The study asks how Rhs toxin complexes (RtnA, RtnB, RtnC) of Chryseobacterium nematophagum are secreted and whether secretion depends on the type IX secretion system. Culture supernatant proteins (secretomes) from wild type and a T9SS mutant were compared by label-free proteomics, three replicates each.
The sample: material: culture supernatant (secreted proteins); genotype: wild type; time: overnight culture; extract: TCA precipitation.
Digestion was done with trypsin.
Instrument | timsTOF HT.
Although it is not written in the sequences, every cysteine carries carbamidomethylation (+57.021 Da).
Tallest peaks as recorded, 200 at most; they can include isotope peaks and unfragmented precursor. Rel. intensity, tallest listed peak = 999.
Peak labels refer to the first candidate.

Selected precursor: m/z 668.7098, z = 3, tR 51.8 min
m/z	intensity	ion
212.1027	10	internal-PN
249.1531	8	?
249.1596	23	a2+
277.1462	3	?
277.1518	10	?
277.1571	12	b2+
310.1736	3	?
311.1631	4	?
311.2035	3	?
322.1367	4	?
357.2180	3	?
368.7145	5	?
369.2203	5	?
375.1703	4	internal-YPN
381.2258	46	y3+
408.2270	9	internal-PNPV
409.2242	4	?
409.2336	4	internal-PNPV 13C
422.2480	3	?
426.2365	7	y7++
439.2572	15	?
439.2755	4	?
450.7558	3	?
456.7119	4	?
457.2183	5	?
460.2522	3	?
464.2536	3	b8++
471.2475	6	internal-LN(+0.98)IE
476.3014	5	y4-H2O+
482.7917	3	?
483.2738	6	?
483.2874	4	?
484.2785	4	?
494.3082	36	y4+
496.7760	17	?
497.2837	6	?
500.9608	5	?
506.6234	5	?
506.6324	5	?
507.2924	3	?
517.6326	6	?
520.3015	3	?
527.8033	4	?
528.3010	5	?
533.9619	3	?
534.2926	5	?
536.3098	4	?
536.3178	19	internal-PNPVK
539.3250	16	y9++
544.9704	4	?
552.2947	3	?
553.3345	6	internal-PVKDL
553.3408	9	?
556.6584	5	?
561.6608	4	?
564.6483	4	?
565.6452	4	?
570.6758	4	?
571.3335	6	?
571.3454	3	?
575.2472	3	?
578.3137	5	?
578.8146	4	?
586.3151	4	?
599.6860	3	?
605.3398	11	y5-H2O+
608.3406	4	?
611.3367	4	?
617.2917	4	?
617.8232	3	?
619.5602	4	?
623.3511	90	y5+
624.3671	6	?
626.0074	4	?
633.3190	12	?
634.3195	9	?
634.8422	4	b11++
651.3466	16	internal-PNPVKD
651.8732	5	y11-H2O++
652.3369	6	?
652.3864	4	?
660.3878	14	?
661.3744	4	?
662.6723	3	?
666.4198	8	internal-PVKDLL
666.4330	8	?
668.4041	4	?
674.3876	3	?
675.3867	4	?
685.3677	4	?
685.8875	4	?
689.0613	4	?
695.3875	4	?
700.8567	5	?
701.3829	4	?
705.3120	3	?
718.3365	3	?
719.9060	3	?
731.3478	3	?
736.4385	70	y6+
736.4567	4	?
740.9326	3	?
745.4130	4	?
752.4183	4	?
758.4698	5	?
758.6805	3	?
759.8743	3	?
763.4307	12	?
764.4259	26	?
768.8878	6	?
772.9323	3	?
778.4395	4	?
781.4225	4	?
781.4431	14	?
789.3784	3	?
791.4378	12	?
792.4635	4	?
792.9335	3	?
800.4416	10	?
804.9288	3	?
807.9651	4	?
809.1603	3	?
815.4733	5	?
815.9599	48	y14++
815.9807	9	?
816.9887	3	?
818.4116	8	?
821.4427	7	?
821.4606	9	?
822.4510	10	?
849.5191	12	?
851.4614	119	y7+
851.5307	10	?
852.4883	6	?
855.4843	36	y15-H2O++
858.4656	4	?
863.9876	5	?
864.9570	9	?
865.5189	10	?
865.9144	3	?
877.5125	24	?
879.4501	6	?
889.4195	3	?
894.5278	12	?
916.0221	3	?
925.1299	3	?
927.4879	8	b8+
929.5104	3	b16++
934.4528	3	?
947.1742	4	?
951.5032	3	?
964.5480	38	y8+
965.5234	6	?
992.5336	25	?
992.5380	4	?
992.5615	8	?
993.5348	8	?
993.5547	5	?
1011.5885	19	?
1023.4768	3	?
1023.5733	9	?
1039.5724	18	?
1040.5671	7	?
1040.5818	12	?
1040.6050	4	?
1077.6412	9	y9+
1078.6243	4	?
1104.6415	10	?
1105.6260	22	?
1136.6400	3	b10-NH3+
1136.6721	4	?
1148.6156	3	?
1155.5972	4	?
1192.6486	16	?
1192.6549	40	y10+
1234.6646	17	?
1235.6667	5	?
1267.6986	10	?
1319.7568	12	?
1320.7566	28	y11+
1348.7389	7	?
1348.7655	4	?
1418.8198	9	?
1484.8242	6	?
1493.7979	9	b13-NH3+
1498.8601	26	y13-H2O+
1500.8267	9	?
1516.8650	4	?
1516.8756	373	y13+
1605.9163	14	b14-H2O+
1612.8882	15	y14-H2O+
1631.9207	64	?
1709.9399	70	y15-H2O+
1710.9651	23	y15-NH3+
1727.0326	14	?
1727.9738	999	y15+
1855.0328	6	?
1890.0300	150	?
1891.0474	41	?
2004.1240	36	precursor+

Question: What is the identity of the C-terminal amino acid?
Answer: Lysine, written K.

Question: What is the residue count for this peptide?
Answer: It contains 17 residues.

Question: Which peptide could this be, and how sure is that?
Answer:
1. IYPNPVKDLLN(+0.98)IELPHK: 99%

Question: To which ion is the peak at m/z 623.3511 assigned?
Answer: mz=623.3511; ion=y5+; description=the last 5 residues (ELPHK), charge 1+

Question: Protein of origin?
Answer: T9SS C-terminal target domain-containing protein (D1632_10965, A0A3M7LF37), residues 323 to 339; the same sequence is also encoded elsewhere (other genes: 1).